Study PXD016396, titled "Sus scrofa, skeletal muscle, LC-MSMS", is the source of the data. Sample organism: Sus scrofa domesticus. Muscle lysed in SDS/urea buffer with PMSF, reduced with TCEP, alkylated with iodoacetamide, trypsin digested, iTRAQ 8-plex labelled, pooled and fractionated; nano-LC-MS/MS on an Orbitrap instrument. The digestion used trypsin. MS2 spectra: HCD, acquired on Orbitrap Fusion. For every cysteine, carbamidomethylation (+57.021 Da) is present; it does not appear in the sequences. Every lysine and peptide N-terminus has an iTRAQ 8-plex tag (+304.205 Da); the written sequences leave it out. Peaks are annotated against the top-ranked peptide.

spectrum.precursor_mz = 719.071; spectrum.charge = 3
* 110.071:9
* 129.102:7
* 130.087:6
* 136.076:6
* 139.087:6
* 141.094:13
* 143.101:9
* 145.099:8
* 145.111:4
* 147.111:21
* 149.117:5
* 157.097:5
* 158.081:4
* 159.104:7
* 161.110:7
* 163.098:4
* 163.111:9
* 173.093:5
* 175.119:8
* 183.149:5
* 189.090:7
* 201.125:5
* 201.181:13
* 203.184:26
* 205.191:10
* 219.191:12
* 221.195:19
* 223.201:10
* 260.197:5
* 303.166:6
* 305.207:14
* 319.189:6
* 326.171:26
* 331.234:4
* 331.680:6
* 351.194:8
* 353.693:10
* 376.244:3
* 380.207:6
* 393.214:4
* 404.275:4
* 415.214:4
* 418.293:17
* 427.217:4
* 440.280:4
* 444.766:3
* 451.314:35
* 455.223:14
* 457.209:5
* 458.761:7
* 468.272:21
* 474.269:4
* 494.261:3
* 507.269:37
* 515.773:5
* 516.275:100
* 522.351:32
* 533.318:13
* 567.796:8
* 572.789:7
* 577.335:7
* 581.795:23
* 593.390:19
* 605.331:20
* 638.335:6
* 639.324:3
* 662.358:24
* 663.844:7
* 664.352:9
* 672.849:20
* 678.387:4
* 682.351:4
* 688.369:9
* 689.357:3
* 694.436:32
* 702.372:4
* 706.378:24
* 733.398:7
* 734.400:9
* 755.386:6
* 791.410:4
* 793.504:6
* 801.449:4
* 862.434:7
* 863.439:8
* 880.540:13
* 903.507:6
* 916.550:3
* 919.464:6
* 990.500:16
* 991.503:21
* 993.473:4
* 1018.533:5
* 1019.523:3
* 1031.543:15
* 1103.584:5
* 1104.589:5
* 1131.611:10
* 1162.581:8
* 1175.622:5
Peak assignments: {"y1": 451.31, "y2": 522.35, "y3": 593.39, "y4": 694.44, "y5": 793.50, "y6": 880.54, "b1": 468.27, "b2": 605.33, "b2++": 303.17, "b3": 706.38, "b3++": 353.69, "b5++": 458.76, "b6": 1031.54, "b6++": 516.28, "b7": 1162.58, "b7++": 581.80, "b8++": 638.34, "b3-H2O": 688.37, "b4-H2O++": 393.21, "b6-H2O++": 507.27, "b7-H2O++": 572.79, "b9-H2O++": 672.85, "a1": 440.28, "a2": 577.34, "a3": 678.39, "internal PLD": 326.17, "internal TPLD": 427.22, "internal PLDM": 457.21, "immonium H": 110.07, "immonium Y": 136.08}
Rank 1: YHTPLDMLSVTAAK
Chance of being right: 0.99
Competing matches: nothing close
Modifications: only the fixed ones | Formula: C83[13C]14H159N23[15N]2O27S | Matched intensity: 49% | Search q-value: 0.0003 | Neutral mass: 2154.191 Da | Residues the ladder does not order: P4-L5